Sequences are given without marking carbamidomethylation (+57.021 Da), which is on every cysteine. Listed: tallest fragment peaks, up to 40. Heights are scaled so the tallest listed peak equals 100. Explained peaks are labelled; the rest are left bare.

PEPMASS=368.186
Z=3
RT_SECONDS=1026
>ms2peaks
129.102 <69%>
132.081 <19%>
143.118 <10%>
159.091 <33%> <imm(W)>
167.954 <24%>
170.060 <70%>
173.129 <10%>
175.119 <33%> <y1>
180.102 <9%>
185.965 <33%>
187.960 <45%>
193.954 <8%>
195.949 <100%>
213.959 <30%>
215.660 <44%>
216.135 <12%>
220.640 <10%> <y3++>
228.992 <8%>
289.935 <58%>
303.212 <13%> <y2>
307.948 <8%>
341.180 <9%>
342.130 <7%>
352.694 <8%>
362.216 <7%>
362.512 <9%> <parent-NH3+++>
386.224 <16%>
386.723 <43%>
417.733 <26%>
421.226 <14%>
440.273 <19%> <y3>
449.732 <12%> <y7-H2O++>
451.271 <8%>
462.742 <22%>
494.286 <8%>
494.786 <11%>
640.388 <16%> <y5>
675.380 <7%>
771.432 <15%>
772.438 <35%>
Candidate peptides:
* WEM(ox)SLHKR | confident
Elemental formula: C48H75N15O13S | Explained intensity: 15% | Cleavages seen: 4 of 7 | Order taken from the database: W1-M3, S4-L5

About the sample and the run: Protease: trypsin. MS/MS on Orbitrap Exploris 480, fragmentation by HCD.